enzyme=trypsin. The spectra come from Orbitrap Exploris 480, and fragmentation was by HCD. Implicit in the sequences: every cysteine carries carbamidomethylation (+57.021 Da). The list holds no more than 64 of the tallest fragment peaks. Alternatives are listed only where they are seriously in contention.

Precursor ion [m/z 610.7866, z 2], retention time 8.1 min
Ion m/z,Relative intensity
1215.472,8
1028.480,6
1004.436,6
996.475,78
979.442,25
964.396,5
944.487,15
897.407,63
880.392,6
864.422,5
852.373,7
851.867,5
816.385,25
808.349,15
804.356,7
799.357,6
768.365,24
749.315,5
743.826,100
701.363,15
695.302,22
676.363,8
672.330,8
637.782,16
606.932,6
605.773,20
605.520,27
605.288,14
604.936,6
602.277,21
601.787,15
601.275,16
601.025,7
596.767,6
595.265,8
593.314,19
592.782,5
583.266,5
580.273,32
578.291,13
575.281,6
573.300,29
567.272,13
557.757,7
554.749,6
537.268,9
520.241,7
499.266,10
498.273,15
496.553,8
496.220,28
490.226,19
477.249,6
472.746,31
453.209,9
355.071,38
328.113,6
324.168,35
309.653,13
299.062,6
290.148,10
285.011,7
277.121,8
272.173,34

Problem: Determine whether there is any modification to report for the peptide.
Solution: No.

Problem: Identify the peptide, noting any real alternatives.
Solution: SHVEYQTSNR
ID confidence: 99%

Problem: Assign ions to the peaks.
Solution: 324.168 -> b3, 453.209 -> b4, 490.226 -> y8-NH3 2+, 520.241 -> int. VEYQ, 567.272 -> y9 2+, 601.787 -> precursor-H2O 2+, 602.277 -> precursor-NH3 2+, 768.365 -> y6, 897.407 -> y7, 979.442 -> y8-NH3, 996.475 -> y8

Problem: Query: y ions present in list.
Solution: y6, y7, y8 and y9.

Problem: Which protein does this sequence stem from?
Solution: Elongation factor Tu 2 (tuf2, Q1D776), residues 66 to 75 (not unique: other genes encoding it, 1).

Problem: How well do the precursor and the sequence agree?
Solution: Calculated m/z: 610.7864; error: +0.4 ppm.